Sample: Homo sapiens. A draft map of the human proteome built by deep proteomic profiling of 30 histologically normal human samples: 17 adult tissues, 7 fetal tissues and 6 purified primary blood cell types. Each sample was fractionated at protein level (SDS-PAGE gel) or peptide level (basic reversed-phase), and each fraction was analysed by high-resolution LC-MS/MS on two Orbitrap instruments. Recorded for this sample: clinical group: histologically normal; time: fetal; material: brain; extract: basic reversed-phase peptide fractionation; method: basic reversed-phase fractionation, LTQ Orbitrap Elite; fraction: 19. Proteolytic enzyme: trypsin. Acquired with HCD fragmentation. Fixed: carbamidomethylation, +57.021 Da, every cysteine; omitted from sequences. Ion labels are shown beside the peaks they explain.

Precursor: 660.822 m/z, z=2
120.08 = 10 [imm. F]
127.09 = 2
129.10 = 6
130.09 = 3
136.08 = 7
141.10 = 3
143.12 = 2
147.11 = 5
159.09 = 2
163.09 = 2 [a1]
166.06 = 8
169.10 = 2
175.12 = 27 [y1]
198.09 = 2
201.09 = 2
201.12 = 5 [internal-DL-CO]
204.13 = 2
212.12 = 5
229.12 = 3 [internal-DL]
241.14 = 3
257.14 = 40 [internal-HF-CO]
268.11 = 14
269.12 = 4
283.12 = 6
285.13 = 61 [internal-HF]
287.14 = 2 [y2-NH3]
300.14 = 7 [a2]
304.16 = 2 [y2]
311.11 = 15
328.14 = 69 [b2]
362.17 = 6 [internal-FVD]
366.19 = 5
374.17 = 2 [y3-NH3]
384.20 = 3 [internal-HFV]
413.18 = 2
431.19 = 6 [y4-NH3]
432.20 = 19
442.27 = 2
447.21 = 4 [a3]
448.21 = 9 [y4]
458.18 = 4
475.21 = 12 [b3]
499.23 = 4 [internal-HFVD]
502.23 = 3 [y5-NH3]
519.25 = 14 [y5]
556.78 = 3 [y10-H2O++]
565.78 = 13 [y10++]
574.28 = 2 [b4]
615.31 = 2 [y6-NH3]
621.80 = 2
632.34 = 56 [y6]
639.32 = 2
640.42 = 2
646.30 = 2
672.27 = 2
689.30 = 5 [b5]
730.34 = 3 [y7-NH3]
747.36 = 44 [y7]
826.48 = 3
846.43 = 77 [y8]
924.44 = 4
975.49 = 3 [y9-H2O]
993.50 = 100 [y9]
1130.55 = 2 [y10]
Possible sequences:
- (carb)-FHFVDLAGSER	almost certain, 99%
Elemental formula: C59H85N17O18 | Matched intensity: 81% | Backbone bonds with an ion: 9 of 10 | Order not fixed by the main ion series: G8-S9